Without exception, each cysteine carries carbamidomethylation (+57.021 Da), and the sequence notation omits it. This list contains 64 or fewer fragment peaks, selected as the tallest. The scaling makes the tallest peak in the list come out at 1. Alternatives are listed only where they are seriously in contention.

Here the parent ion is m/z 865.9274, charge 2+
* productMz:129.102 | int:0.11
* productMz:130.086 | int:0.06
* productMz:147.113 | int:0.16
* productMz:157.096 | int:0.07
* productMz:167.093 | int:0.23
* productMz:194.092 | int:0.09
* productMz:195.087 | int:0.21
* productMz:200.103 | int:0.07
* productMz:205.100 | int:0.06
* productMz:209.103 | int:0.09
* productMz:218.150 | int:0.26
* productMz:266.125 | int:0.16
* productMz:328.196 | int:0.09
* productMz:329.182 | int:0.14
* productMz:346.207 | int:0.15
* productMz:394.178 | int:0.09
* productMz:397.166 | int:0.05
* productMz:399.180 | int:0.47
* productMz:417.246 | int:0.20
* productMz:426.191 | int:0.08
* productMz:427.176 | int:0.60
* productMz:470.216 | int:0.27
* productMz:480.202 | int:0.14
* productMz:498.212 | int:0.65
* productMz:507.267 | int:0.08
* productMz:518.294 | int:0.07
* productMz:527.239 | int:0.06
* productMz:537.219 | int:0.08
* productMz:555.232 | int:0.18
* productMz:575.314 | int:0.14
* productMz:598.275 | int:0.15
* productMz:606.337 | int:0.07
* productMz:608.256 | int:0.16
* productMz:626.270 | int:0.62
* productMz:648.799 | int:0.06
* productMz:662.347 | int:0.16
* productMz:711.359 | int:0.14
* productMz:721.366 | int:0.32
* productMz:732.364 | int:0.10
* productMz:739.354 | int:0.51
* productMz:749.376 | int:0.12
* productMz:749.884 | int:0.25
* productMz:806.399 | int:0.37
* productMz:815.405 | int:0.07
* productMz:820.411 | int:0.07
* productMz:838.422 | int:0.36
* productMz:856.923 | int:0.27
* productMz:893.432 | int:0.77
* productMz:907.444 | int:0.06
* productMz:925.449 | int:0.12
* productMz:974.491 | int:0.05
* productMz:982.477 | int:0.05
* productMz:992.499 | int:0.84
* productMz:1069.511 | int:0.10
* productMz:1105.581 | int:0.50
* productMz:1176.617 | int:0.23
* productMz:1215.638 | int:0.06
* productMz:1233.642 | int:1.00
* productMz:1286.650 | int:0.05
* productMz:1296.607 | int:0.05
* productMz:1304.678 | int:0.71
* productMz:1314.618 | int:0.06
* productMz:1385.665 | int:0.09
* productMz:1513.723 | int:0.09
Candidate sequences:
* TMGHAGAIVSGSSGTAQAK (99%)
Mods: none
Elemental formula: C70H119N23O26S
Error: -0.9 ppm
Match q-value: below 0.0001
Source protein: Succinate--CoA ligase [ADP-forming] subunit alpha (sucD, Q0RRJ9)
Position in protein: 243-261
Taxon: Frankia alni
Neutral mass: 1729.840 Da
Residues whose order the peaks leave open: none
Peaks accounted for: 1233.64 y14, 992.50 y11, 893.43 y10, 1304.68 y15, 498.21 b5, 626.27 b7, 427.18 b4, 739.35 b8, 1105.58 y12, 399.18 a4, 806.40 y9, 838.42 b9, 721.37 y16²⁺, 856.92 parent-H2O²⁺, 470.22 a5, 218.15 y2, 749.88 y17²⁺, 167.09 int. GH-CO, 1176.62 y13, 195.09 int. GH, 417.25 y4, 555.23 b6, 147.11 y1, 608.26 b7-H2O, 266.13 int. GHA, 662.35 y7, 598.28 b14-H2O²⁺, 346.21 y3, 575.31 y6, 480.20 b5-H2O, 711.36 a8, 329.18 y3-NH3, 925.45 b10, 749.38 y8, 129.10 y1-H2O, 1069.51 b12, 209.10 int. HA, 328.20 y3-H2O, 537.22 b6-H2O, 518.29 y5, 200.10 int. AQ, 815.41 y18²⁺, 820.41 b9-H2O, 1314.62 b15, 648.80 b15-H2O²⁺, 907.44 b10-H2O, 1215.64 y14-H2O, 130.09 y1-NH3, 205.10 a2, 527.24 a6, 982.48 b11, 974.49 y11-H2O, 1296.61 b15-H2O, 397.17 int. MGHA

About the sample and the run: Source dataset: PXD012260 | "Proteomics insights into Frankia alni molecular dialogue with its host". In terms of species, the sample is from Frankia alni ACN14a. Digestion enzyme: trypsin. Acquisition was done on Q Exactive.